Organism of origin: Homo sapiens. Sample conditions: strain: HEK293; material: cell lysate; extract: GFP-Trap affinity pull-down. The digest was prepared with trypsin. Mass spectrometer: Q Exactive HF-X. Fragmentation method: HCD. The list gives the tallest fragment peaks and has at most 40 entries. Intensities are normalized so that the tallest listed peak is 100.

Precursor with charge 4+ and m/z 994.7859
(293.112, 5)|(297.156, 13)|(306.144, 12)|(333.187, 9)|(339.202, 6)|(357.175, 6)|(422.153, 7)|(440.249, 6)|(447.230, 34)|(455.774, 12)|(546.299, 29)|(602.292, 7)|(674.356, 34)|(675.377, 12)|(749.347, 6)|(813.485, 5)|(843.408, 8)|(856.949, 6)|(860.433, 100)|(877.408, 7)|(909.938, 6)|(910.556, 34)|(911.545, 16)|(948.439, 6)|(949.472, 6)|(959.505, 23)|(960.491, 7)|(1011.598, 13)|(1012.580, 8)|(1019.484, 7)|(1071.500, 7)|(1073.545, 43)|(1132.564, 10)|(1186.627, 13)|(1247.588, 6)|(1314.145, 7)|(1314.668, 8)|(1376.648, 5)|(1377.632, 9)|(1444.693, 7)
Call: TADKAVDLSKDGLLGDILQDLNTETPQITPPPVM(+15.99)ILK
Confidence in the match: 60%
Other candidates: none
Fragment assignments:
(293.112, 5) "unknown"|(297.156, 13) "unknown"|(306.144, 12) "unknown"|(333.187, 9) "unknown"|(339.202, 6) "unknown"|(357.175, 6) "unknown"|(422.153, 7) "unknown"|(440.249, 6) "unknown"|(447.230, 34) "unknown"|(455.774, 12) "y8^2"|(546.299, 29) "unknown"|(602.292, 7) "unknown"|(674.356, 34) "unknown"|(675.377, 12) "unknown"|(749.347, 6) "unknown"|(813.485, 5) "y7"|(843.408, 8) "unknown"|(856.949, 6) "b17^2"|(860.433, 100) "unknown"|(877.408, 7) "unknown"|(909.938, 6) "unknown"|(910.556, 34) "y8"|(911.545, 16) "unknown"|(948.439, 6) "unknown"|(949.472, 6) "unknown"|(959.505, 23) "unknown"|(960.491, 7) "unknown"|(1011.598, 13) "y9"|(1012.580, 8) "unknown"|(1019.484, 7) "unknown"|(1071.500, 7) "unknown"|(1073.545, 43) "unknown"|(1132.564, 10) "unknown"|(1186.627, 13) "unknown"|(1247.588, 6) "unknown"|(1314.145, 7) "unknown"|(1314.668, 8) "b13"|(1376.648, 5) "unknown"|(1377.632, 9) "unknown"|(1444.693, 7) "unknown"
Further peaks fit a co-eluting peptide: GFTPAQFQAALDEYEELNVWQVNASR, charge 3, m/z 995.15; its peaks: b3 306.144, y3 333.187, y4 447.230, y5 546.299, b6 602.292, y6 674.356, y7 860.433, y8 959.505, b10 1019.484, y9 1073.545, y10 1186.627, b13 1376.648